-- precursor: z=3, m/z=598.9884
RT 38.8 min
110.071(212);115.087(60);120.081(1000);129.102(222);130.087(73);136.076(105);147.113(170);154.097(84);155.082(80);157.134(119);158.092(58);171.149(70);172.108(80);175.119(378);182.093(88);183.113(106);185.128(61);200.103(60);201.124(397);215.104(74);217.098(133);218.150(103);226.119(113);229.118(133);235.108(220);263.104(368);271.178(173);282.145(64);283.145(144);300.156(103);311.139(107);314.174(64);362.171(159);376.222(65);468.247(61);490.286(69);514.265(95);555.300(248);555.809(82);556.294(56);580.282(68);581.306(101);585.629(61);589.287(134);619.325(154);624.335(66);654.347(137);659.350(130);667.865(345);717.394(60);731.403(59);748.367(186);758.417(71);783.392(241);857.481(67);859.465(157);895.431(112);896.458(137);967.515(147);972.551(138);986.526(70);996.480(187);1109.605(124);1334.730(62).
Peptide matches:
  FDVVPQHIQNQLSAAK - confident
Modified residues: none | Theoretical neutral mass: 1793.9424 Da | Precursor error: +0.5 ppm | Explained intensity: 53% | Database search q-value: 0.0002 | Measured neutral mass: 1793.943 Da
Fragment ions: 110.07 Imm-H, 120.08 Imm-F, 129.10 y1-H2O+, 130.09 y1-NH3+, 147.11 y1+, 201.12 y2-NH3+, 215.10 internal DV, 218.15 y2+, 226.12 internal PQ, 235.11 a2+, 263.10 b2+, 271.18 y3-H2O+, 314.17 internal DVV, 362.17 b3+, 376.22 y4+, 555.30 y10++, 659.35 y12-NH3++, 667.87 y12++, 717.39 y13++, 731.40 y7+, 758.42 y14-NH3++, 859.47 y8+, 972.55 y9+, 1109.61 y10+, 1334.73 y12+
Likely interfering peptide: EVAIEVSSFSK/2 at m/z 598.31, with 229.12 b2+, 300.16 b3+, 468.25 y4+, 654.35 y6+, 783.39 y7+, 967.52 y9+

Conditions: This one is from Triticum aestivum. Sample conditions: material: protoplasts; genotype: transient expression of TaSGT1-GFP; treatment: bait TaSGT1-GFP; time: 16 h after transfection; extract: immunoprecipitation eluate. The protein sample was treated with trypsin for digestion. Spectra were acquired by HCD fragmentation.